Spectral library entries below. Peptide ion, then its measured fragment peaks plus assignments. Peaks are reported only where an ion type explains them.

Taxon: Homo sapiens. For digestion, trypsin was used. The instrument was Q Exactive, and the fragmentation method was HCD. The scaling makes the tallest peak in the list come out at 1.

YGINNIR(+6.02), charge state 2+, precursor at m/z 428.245
136.076|1.00 = imm(Y)
143.118|0.05 = GI-CO internal
171.113|0.05 = GI internal
181.139|0.14 = y1
193.098|0.04 = a2
221.093|0.08 = b2
294.224|0.05 = y2
408.268|0.06 = y3
505.278|0.06 = y4-NH3
522.309|0.35 = y4
635.392|0.17 = y5
692.416|0.62 = y6
Match confidence: firm, 99%

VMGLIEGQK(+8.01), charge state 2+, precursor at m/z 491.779
101.072|0.29 = imm(Q)
104.054|0.26 = imm(M)
137.117|0.14 = y1-H2O
155.128|0.14 = y1
203.122|1.00 = a2
231.117|0.27 = b2
288.139|0.19 = b3
340.208|0.40 = y3
469.247|0.26 = y4
582.337|0.33 = y5
752.441|0.95 = y7
883.481|0.31 = y8
Match confidence: firm, 99%

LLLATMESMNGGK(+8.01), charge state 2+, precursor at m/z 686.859
104.053|0.07 = imm(M)
157.133|0.09 = LA-CO internal
185.129|0.16 = LA internal
199.181|1.00 = a2
227.176|0.99 = b2
269.170|0.10 = y3
286.177|0.09 = LAT internal
340.259|0.16 = b3
383.214|0.15 = y4
601.285|0.26 = y6
730.325|0.29 = y7
861.365|0.35 = y8
962.414|0.37 = y9
1033.448|0.42 = y10
1146.541|0.34 = y11
Match confidence: firm, 99%

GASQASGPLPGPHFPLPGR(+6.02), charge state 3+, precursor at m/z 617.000
101.072|0.26 = a2
110.072|0.18 = imm(H)
120.081|0.46 = imm(F)
129.066|0.26 = b2
155.082|0.16 = GP internal
198.088|0.20 = b3-H2O
216.098|0.38 = b3
242.114|0.20 = SGP internal
326.145|0.14 = b4-H2O
335.213|0.11 = y3
540.806|1.00 = y10^2
545.352|0.53 = y5
674.378|0.18 = y13^2
692.419|0.18 = y6
717.893|0.35 = y14^2
753.423|0.47 = y15^2
1080.600|0.61 = y10
Match confidence: firm, 99%

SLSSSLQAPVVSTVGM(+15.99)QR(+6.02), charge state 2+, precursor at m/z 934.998
173.129|0.13 = a2
201.124|0.13 = b2
242.150|0.04 = LQ internal
244.093|0.06 = SSS-H2O internal
262.104|0.04 = SSS internal
270.145|0.11 = b3-H2O
288.156|0.09 = b3
311.172|0.05 = SLQ-H2O internal
329.182|0.09 = SLQ internal
357.179|0.06 = b4-H2O
416.216|0.04 = SSLQ internal
444.207|0.11 = b5-H2O
462.215|0.04 = b5
513.253|0.11 = y4
548.302|0.04 = y10^2
557.294|0.07 = b6-H2O
612.322|0.04 = y5
713.378|0.08 = y6
736.403|0.09 = y7-CH4SO
756.386|0.06 = b8-H2O
774.398|0.08 = b8
800.401|0.18 = y7
899.463|0.10 = y8
1031.595|0.61 = y10-CH4SO
1095.594|1.00 = y10
1102.630|0.26 = y11-CH4SO
1166.631|0.43 = y11
1230.689|0.16 = y12-CH4SO
1277.651|0.05 = y12-NH3
1294.692|0.24 = y12
1494.784|0.05 = y14
Match confidence: firm, 99%

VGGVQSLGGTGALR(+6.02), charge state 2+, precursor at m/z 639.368
101.072|0.08 = imm(Q)
129.103|0.22 = a2
157.098|0.16 = b2
181.139|0.11 = y1
186.124|0.10 = a3
198.088|0.03 = QS-H2O internal
214.119|0.50 = b3
216.098|0.05 = QS internal
228.135|0.09 = VQ internal
277.197|0.02 = y2-NH3
285.159|0.03 = GVQ internal
285.192|0.48 = a4
294.223|0.03 = y2
311.171|0.02 = QSL-H2O internal
313.187|0.15 = b4
329.183|0.02 = QSL internal
342.178|0.10 = GGVQ internal
365.260|0.02 = y3
413.252|0.03 = a5
422.284|0.08 = y4
424.218|0.02 = b5-NH3
441.247|0.05 = b5
474.273|0.13 = y10-H2O^2
483.277|0.02 = y10^2
510.264|0.02 = b6-H2O
523.331|0.06 = y5
528.280|0.02 = b6
580.352|0.18 = y6
619.364|0.02 = y7-H2O
620.347|0.03 = y7-NH3
623.356|0.02 = b7-H2O
637.374|1.00 = y7
750.458|0.41 = y8
819.479|0.04 = y9-H2O
820.470|0.03 = y9-NH3
837.490|0.88 = y9
947.537|0.07 = y10-H2O
948.525|0.17 = y10-NH3
965.549|0.63 = y10
1064.622|0.02 = y11
1121.639|0.04 = y12
1161.636|0.02 = y13-NH3
1178.658|0.07 = y13
Match confidence: firm, 99%